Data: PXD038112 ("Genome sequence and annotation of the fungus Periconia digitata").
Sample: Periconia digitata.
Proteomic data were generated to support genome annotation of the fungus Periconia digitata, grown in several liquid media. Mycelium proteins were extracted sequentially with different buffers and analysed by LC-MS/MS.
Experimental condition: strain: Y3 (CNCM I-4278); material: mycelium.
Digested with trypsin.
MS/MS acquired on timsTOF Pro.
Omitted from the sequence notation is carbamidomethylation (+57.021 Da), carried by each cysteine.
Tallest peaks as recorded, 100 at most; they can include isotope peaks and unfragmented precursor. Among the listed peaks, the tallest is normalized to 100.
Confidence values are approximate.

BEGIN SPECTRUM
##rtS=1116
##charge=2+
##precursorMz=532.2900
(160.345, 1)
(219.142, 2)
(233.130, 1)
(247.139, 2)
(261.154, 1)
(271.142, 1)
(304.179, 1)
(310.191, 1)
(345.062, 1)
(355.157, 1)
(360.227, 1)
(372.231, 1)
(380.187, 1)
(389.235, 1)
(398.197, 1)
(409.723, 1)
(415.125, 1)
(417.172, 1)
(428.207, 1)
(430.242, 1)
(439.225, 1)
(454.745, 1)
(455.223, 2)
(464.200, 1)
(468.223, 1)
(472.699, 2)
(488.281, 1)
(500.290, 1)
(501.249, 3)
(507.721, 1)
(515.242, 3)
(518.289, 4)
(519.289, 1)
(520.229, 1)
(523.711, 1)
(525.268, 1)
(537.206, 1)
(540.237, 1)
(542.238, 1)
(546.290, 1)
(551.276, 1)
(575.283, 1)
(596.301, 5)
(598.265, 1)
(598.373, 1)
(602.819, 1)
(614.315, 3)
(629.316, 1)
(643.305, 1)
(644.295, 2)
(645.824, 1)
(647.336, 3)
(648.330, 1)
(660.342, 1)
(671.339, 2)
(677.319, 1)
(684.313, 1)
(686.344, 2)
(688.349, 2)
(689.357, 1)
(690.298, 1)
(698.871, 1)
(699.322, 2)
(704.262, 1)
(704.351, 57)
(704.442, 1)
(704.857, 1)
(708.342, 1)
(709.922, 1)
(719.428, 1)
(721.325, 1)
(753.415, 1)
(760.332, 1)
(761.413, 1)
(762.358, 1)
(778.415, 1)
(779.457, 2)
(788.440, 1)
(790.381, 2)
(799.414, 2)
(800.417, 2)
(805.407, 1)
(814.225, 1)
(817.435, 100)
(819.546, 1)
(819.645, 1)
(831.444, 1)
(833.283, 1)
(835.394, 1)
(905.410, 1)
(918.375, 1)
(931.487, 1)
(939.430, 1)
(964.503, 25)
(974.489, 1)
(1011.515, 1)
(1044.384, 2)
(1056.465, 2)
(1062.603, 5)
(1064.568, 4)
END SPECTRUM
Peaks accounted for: 247.139 b2, 360.227 b3, 518.289 y5, 519.289 y5 M+1, 546.290 b5, 629.316 y6-H2O, 647.336 y6, 686.344 y7-H2O, 704.351 y7, 817.435 y8, 964.503 y9
Possible sequences: {"VFLGEQSVGK": 0.99}
Modifications: none
Cleavages seen: 5 of 9
Source protein: Ras-domain-containing protein (PDIGIT_LOCUS1923, A0A9W4U4I9)
Protein's organism: Periconia digitata
Observed mass: 1062.565 Da
Specificity: one end was not made by the enzyme